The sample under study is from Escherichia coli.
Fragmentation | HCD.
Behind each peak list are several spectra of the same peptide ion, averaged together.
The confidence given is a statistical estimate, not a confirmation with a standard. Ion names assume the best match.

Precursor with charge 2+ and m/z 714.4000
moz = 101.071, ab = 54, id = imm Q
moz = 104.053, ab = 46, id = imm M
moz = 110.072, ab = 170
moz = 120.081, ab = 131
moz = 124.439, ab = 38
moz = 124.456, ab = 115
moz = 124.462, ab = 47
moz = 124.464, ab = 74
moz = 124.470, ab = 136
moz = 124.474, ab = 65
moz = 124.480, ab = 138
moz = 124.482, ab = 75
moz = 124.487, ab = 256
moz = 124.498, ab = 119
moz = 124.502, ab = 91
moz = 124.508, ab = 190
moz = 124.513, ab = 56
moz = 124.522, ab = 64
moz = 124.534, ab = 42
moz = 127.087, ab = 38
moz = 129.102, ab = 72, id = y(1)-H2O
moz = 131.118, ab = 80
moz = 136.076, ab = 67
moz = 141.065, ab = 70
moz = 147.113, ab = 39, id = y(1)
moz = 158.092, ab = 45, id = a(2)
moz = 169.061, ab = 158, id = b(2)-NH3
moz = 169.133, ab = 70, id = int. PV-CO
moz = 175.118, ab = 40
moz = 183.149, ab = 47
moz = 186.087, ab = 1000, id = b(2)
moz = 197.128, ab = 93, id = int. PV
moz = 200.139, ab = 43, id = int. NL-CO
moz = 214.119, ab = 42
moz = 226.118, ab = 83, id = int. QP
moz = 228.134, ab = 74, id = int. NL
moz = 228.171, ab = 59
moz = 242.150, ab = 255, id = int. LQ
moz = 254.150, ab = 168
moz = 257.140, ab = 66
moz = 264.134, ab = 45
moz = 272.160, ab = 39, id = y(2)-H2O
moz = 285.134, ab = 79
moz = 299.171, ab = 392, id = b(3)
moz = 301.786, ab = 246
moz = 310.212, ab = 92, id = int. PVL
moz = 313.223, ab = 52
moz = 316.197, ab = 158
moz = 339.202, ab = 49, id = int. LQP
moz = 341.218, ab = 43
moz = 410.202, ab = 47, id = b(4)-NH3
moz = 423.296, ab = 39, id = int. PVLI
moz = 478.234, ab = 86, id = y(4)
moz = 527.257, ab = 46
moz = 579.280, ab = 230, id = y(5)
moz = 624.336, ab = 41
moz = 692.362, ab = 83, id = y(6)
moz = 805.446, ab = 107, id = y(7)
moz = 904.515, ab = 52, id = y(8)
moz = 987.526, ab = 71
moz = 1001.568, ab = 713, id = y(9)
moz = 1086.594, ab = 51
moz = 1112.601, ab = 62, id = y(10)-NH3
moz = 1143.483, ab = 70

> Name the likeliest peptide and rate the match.
1) ANLQPVLITGME[Methyl]K (confidence 0.98)

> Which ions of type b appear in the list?
b2 and b3.

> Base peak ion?
Peak at m/z 186.087, assigned b(2): the first 2 residues (AN), charge 1+.

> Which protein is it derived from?
Thioredoxin reductase (trxB, P0A9P4), residues 28 to 40.

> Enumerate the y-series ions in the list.
y1, y4, y5, y6, y7, y8 and y9.